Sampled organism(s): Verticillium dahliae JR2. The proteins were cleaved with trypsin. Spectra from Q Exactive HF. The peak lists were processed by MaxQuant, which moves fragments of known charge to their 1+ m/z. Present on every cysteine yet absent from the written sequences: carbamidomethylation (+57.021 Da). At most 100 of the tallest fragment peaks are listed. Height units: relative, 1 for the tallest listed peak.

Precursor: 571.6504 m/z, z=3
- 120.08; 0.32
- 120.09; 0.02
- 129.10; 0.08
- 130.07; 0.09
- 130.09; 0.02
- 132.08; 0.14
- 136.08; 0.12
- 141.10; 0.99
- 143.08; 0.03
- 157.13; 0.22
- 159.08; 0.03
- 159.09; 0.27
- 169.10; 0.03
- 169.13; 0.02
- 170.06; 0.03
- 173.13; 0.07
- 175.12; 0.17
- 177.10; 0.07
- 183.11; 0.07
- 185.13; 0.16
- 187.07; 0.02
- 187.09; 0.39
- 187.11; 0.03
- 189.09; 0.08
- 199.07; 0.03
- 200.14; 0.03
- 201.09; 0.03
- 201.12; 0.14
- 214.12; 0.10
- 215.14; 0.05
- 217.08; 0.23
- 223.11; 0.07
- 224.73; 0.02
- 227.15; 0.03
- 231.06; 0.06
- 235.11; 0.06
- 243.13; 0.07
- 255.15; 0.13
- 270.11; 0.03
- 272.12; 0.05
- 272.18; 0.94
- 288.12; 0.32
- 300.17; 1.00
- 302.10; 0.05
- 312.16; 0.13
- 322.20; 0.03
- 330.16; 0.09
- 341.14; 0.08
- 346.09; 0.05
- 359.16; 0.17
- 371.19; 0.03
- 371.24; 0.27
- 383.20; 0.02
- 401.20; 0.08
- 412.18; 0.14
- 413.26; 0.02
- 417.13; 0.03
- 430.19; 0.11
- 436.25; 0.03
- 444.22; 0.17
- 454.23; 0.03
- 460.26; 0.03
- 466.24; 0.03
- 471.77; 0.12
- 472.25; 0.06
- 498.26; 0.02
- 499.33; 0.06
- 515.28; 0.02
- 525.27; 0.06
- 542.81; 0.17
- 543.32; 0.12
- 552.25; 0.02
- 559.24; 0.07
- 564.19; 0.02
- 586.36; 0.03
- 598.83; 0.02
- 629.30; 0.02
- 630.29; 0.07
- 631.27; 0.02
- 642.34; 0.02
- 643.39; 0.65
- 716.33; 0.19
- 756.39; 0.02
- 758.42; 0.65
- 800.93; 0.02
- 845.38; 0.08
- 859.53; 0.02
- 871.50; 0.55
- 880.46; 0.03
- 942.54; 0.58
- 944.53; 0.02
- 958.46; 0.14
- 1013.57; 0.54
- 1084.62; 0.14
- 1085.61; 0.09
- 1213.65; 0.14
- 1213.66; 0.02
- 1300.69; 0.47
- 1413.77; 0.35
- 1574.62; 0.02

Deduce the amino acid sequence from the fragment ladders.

The precursor appears at m/z 571.6504 with charge 3+; its neutral mass is 1711.929 Da.

y ions: C-terminus first, starting mass water plus a proton (19.018):
y1 175.12: +156.10 = R
y3 371.24: +196.12 = possibly P + V
y4 499.33: +128.09 = K
y5 586.36: +87.03 = S
y6 643.39: +57.03 = G
y7 758.42: +115.03 = D
y8 871.50: +113.08 = L/I
y9 942.54: +71.04 = A
y10 1013.57: +71.03 = A
y11 1084.62: +71.05 = A
y12 1213.65: +129.03 = E
y13 1300.69: +87.04 = S
y14 1413.77: +113.08 = L/I
The whole peptide (MH+) lies 299.17 above the last y ion, matching possibly L/I + W

Series: b; read from: N-terminus; start: a proton (1.007):
b2 300.17: +299.16 = possibly L/I + W
b3 413.26: +113.09 = L/I

Putting the steps together: <gap 299.16>LSEAAALDGSK<gap 196.12>R. This is not a full sequence. Read L as L or I.

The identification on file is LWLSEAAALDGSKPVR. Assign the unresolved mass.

- LW: calculated 299.163, observed 299.16
- PV: calculated 196.121, observed 196.12
Calculated mass 1711.926 Da; observed 1711.929 Da.

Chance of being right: 98%
Identified fragments: 175.12 y1, 371.24 y3, 499.33 y4, 586.36 y5, 643.39 y6, 322.20 y6^2, 758.42 y7, 871.50 y8, 436.25 y8^2, 942.54 y9, 471.77 y9^2, 1013.57 y10, 1084.62 y11, 542.81 y11^2, 1213.65 y12, 1300.69 y13, 1413.77 y14, 300.17 b2, 413.26 b3, 272.18 a2, 143.08 AA internal, 157.13 AL-28 internal, 173.13 LS-28 internal, 183.11 LS-18 internal, 185.13 AL internal, 189.09 SE-28 internal, 199.07 SE-18 internal, 201.09 EA internal, 201.12 LS internal, 214.12 AAA internal, 217.08 SE internal, 270.11 SEA-18 internal, 272.12 EAA internal, 288.12 SEA internal, 312.16 LSE-18 internal, 330.16 LSE internal, 359.16 SEAA internal, 371.19 AALD internal, 401.20 LSEA internal, 159.09 W immonium